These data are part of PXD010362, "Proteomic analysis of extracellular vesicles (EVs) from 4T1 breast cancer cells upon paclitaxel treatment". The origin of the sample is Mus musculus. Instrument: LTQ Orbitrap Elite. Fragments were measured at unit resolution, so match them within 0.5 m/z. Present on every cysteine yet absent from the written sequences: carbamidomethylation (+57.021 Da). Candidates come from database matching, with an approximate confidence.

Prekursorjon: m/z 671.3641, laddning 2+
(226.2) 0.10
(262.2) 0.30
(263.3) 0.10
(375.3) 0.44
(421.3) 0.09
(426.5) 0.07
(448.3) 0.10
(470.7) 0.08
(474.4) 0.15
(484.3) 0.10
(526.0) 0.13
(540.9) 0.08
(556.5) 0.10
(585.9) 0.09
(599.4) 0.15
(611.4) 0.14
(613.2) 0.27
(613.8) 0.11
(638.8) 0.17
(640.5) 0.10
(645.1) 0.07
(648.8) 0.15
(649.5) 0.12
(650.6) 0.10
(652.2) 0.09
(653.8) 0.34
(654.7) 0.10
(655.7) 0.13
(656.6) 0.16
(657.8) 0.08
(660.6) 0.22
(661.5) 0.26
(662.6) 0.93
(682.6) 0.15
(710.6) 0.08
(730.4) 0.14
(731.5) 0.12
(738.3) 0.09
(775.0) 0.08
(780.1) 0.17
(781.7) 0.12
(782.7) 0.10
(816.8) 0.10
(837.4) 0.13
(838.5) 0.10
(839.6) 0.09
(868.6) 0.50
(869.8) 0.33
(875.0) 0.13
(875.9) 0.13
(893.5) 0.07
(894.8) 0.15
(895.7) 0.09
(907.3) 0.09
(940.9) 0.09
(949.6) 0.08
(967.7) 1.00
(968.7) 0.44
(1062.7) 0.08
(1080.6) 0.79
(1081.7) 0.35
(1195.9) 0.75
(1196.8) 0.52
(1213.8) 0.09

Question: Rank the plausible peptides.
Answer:
1. T[Phospho]IGLM[Oxidation]KKVVEK: 90%

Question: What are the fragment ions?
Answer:
| m/z | ion |
|---|---|
| 375.3 | y3 |
| 474.4 | y4 |
| 730.4 | y6 |
| 868.6 | b7 |
| 967.7 | b8 |
| 1195.9 | b10 |
| 949.6 | b8-H2O |
| 662.6 | parent-H2O(2+) |
| 968.7 | b8 13C |
| 1196.8 | b10 13C |

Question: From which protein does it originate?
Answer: Centrosomal protein of 290 kDa (Cep290, Q6A078), residues 2127 to 2137.

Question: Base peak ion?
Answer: For m/z 967.7, the assignment is b8: the first 8 residues (TIGLMKKV), charge 1+.

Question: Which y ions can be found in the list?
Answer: y3, y4 and y6.

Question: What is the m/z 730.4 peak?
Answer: What appears at m/z 730.4 is y6, namely the last 6 residues (KKVVEK), charge 1+.